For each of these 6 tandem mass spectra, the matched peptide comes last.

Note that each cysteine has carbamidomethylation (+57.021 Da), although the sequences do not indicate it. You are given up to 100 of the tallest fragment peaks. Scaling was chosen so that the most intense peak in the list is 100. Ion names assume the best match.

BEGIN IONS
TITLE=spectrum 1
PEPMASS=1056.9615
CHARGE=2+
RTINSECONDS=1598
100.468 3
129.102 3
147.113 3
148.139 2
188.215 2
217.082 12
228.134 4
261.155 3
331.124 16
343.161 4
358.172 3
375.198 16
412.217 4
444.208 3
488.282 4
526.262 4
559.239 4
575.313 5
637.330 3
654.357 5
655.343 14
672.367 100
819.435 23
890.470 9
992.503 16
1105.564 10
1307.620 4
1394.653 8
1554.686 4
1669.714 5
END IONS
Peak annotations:
y1 +K: 147.113
y2 +N: 261.155
y3 +N: 375.198
y4 +L: 488.282
y5 +S: 575.313
y6 +P: 672.367
y7 +F: 819.435
y8 +A: 890.470
y10 +SQ: 1105.564
y12 +SD: 1307.620
y13 +S: 1394.653
y14 +C: 1554.686
y15 +D: 1669.714
b2 +SE: 217.082
b3 +N: 331.124
b4 +L: 444.208
b5 +D: 559.239
y1-H2O: 129.102
y3-NH3: 358.172
y6-H2O: 654.357
y6-NH3: 655.343
internal NL: 228.134
internal NLD: 343.161
internal PSLN: 412.217
internal PSLNN: 526.262
Interpretation: SENLDCSSDSQAFPSLNNK (secure)
Neutral mass: 2111.908 Da

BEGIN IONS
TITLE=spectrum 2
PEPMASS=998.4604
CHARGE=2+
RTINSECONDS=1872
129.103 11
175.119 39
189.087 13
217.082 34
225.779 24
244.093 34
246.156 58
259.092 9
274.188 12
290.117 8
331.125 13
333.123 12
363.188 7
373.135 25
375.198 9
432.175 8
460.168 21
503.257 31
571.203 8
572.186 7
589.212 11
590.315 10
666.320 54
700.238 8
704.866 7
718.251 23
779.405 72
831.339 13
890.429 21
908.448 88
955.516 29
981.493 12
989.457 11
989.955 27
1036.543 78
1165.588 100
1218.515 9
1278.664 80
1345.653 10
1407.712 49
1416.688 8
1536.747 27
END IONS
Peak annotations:
y1 +R: 175.119
y2 +A: 246.156
y3 +E: 375.198
y4 +Q: 503.257
y5 +Y: 666.320
y6 +L: 779.405
y7 +E: 908.448
y8 +K: 1036.543
y9 +E: 1165.588
y10 +L: 1278.664
y11 +E: 1407.712
y12 +E: 1536.747
y14++ +NE: 890.429
b2 +SE: 217.082
b3 +N: 331.125
b4 +E: 460.168
b5 +E: 589.212
b6 +E: 718.251
b7 +L: 831.339
b5-H2O: 571.203
b5-NH3: 572.186
b6-H2O: 700.238
a2: 189.087
a4: 432.175
parent-H2O++: 989.457
parent-NH3++: 989.955
internal EN: 244.093
internal EE: 259.092
internal ENE: 373.135
Interpretation: SENEEELEKELYQEAR (secure)
Neutral mass: 1994.906 Da

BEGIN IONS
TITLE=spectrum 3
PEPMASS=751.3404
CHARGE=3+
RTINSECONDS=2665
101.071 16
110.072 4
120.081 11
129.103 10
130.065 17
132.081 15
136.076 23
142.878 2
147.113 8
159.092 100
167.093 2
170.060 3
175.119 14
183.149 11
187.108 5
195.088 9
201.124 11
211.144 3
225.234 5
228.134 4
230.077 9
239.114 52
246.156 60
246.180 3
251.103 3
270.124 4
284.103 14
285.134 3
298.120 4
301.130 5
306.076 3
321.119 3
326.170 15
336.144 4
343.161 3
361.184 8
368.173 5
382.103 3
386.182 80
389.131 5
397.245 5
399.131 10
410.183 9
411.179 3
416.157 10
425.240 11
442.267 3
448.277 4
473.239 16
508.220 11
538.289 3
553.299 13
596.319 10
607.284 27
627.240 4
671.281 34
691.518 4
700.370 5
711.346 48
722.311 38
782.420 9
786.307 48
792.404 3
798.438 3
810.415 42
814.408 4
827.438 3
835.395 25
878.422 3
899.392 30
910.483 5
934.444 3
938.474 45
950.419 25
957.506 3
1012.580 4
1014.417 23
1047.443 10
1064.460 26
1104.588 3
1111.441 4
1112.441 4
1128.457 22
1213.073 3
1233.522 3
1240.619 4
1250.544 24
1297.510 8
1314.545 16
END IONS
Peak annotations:
y1 +R: 175.119
y2 +A: 246.156
y3 +D: 361.184
y4 +M[+15.9949]: 508.220
y5 +Y: 671.281
y5++: 336.144
y6 +D: 786.307
y7 +L: 899.392
y8 +D: 1014.417
y9 +N: 1128.457
y10 +W: 1314.545
b2 +TH: 239.114
b3 +F: 386.182
b5 +PL: 596.319
b6 +D: 711.346
b7 +V: 810.415
b8 +Q: 938.474
y5-CH4SO: 607.284
y6-CH4SO: 722.311
y7-CH4SO: 835.395
y8-CH4SO: 950.419
y9-CH4SO: 1064.460
y9-NH3: 1111.441
y10-CH4SO: 1250.544
y10-NH3: 1297.510
b3-H2O: 368.173
b7-H2O: 792.404
a7: 782.420
a8: 910.483
internal PL-CO: 183.149
internal PL: 211.144
internal VQ: 228.134
internal ND: 230.077
internal HF: 285.134
internal WN: 301.130
internal PLD: 326.170
internal DVQ: 343.161
internal WND: 416.157
internal PLDV: 425.240
internal FPLD: 473.239
internal PLDVQ: 553.299
imm Q: 101.071
imm H: 110.072
imm F: 120.081
imm Y: 136.076
imm W: 159.092
y9-NH3 isotope: 1112.441
Interpretation: THFPLDVQWNDLDYM[+15.9949]DAR (secure)
Neutral mass: 2250.999 Da

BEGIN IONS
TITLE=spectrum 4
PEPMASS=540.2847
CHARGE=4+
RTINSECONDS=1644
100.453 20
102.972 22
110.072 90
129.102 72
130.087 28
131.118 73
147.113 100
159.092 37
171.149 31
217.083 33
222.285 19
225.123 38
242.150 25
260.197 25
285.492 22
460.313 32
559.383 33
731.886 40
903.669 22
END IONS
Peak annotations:
y1 +K: 147.113
y2 +L: 260.197
y4 +SL: 460.313
y5 +V: 559.383
y13++: 731.886
b2 +LQ: 242.150
y1-H2O: 129.102
y1-NH3: 130.087
b2-NH3: 225.123
imm H: 110.072
Interpretation: LQDEPIHGEQLDSHVSLLK (probable)
Neutral mass: 2157.110 Da

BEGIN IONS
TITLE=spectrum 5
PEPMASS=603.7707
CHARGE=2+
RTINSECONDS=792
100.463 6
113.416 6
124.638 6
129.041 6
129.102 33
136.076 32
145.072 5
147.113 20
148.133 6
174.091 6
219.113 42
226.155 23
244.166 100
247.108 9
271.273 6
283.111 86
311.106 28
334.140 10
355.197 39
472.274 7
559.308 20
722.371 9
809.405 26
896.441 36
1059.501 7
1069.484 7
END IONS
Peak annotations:
y1 +K: 147.113
y2 +P: 244.166
y4 +VE: 472.274
y5 +S: 559.308
y6 +Y: 722.371
y7 +S: 809.405
y8 +S: 896.441
y9 +Y: 1059.501
b2 +M[+15.9949]Y: 311.106
y1-H2O: 129.102
y2-H2O: 226.155
y3-H2O: 355.197
b2-CH4SO: 247.108
b3-CH4SO: 334.140
a2: 283.111
imm Y: 136.076
Interpretation: M[+15.9949]YSSYSVEPK (secure)
Neutral mass: 1205.527 Da

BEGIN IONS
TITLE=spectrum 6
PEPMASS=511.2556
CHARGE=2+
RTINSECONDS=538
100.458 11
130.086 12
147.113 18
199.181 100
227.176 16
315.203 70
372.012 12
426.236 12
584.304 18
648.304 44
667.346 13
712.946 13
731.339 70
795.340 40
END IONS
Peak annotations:
y1 +K: 147.113
y3 +PA: 315.203
y6 +M[+15.9949]GE: 648.304
y7 +M[+15.9949]: 795.340
b2 +LL: 227.176
y1-NH3: 130.086
y4-H2O: 426.236
y6-CH4SO: 584.304
y7-CH4SO: 731.339
a2: 199.181
Interpretation: LLM[+15.9949]M[+15.9949]GEPAK (secure)
Neutral mass: 1020.497 Da

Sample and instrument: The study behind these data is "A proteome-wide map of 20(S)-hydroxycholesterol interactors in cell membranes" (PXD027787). Species of origin: Mus musculus. A biotinylated, photoreactive chemoproteomics probe mimicking the osteogenic oxysterol 20(S)-hydroxycholesterol was used to map its protein interactors in membranes of living mouse fibroblasts. Probe pulldowns with competition by 20(S)-hydroxycholesterol and related sterols were quantified by TMT multiplexing or label-free analysis. Biotinylated probe pulldowns from NIH3T3 cell lysates; on-bead reduction, alkylation and trypsin digestion; C18 stage-tip desalting; TMT6/TMT10 labelling or label-free; Orbitrap Eclipse with real-time search and Q Exactive HF. Sample details: strain: NIH3T3; material: cell lysate; extract: biotinylated 20(S)-hydroxycholesterol probe pulldown. Digestion enzyme: trypsin. Fragmented using HCD.